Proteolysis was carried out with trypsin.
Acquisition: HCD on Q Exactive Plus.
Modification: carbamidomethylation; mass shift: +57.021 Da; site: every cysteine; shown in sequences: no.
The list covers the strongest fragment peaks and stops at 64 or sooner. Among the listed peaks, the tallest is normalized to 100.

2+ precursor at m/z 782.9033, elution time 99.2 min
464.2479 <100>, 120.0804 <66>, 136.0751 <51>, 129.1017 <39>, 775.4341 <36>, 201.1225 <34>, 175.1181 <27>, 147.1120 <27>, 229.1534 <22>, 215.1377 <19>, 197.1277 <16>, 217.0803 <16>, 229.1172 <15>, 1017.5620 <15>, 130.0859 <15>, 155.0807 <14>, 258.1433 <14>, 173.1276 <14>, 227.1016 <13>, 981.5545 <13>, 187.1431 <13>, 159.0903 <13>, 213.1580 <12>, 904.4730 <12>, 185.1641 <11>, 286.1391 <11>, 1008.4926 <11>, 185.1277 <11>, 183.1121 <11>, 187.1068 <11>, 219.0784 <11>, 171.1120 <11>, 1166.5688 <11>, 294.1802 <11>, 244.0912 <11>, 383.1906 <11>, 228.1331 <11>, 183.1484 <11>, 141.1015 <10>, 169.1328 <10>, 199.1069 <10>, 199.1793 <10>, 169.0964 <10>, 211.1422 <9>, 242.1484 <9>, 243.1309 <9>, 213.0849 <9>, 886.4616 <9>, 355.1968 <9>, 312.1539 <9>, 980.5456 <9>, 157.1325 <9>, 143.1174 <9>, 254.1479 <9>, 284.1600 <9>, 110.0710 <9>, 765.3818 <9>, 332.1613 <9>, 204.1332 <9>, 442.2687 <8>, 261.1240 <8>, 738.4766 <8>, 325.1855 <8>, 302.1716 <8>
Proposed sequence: TN[+0.9840]LAM[+15.9949]LQ[+0.9840]PTIPGYK, probability 90%
Modified residues: deamidation on N2, oxidation on M5 and deamidation on Q7
Elemental formula: C70H113N15O23S
Calculated mass: 1563.7854 Da
Share of listed intensity explained: 35%
Bonds covered: 6 of 13
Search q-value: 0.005
Order taken from the database: T1-N2, L3-M5, P8-I10, P11-Y13
Fragment ions:
464.2479 <100> [y4], 120.0804 <66> [none], 136.0751 <51> [imm. Y], 129.1017 <39> [y1-H2O], 775.4341 <36> [y7], 201.1225 <34> [none], 175.1181 <27> [none], 147.1120 <27> [y1], 229.1534 <22> [none], 215.1377 <19> [none], 197.1277 <16> [none], 217.0803 <16> [b2], 229.1172 <15> [none], 1017.5620 <15> [y9], 130.0859 <15> [y1-NH3], 155.0807 <14> [none], 258.1433 <14> [none], 173.1276 <14> [none], 227.1016 <13> [none], 981.5545 <13> [none], 187.1431 <13> [none], 159.0903 <13> [none], 213.1580 <12> [none], 904.4730 <12> [y8], 185.1641 <11> [none], 286.1391 <11> [none], 1008.4926 <11> [none], 185.1277 <11> [none], 183.1121 <11> [none], 187.1068 <11> [none], 219.0784 <11> [none], 171.1120 <11> [none], 1166.5688 <11> [none], 294.1802 <11> [none], 244.0912 <11> [none], 383.1906 <11> [b4-H2O], 228.1331 <11> [none], 183.1484 <11> [none], 141.1015 <10> [none], 169.1328 <10> [none], 199.1069 <10> [none], 199.1793 <10> [none], 169.0964 <10> [none], 211.1422 <9> [none], 242.1484 <9> [none], 243.1309 <9> [none], 213.0849 <9> [none], 886.4616 <9> [y8-H2O], 355.1968 <9> [none], 312.1539 <9> [b3-H2O], 980.5456 <9> [none], 157.1325 <9> [none], 143.1174 <9> [none], 254.1479 <9> [none], 284.1600 <9> [none], 110.0710 <9> [none], 765.3818 <9> [none], 332.1613 <9> [LAM[+15.9949] internal], 204.1332 <9> [none], 442.2687 <8> [none], 261.1240 <8> [none], 738.4766 <8> [none], 325.1855 <8> [none], 302.1716 <8> [a3]